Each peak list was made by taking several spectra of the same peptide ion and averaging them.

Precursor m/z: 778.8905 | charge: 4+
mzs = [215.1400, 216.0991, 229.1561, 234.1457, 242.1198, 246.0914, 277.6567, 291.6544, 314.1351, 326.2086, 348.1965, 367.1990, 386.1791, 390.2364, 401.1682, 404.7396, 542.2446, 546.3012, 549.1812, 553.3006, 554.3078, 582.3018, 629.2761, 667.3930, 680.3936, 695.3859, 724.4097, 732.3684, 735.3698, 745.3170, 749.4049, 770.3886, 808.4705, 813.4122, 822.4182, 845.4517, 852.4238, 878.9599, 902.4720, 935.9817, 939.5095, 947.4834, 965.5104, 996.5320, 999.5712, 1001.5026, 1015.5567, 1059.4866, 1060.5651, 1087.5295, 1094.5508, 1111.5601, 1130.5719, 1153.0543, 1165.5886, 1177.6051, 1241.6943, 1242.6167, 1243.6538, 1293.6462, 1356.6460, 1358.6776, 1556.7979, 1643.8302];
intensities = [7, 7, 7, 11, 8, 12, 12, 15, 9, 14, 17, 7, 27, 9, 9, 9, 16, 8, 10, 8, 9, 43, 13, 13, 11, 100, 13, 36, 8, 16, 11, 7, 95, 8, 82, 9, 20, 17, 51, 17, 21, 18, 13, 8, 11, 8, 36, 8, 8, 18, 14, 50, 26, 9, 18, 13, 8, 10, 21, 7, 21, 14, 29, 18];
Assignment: RDNPVLIMGDMNISPTDLDIGIGEENRK
Assignment confidence: 99%
Next best: nothing close
PTMs: none | Theoretical neutral mass: 3111.5329 Da | Matched intensity: 69% | Cleavages seen: 16 of 27 | From protein: Exodeoxyribonuclease III (xthA, P09030)
Peaks accounted for: y4 (546.30), y6 (732.37), y7 (845.45), y8 (902.47), y9 (1015.56), y15 (1643.83), y15++ (822.42), y16++ (878.96), y17++ (935.98), y18++ (1001.50), y20++ (1087.53), y21++ (1153.05), b3 (386.18), b4++ (242.12), b5 (582.30), b5++ (291.65), b6 (695.39), b6++ (348.20), b7 (808.47), b7++ (404.74), b8 (939.51), b9 (996.53), b10 (1111.56), b12 (1356.65), b13++ (735.37), y15-H2O++ (813.41), a5 (554.31), a6 (667.39), prec++ (1556.80), int MN (246.09), int PTD (314.14), int SPTD (401.17), int PTDLD (542.24)

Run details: Organism: Escherichia coli. Fragmentation type: HCD.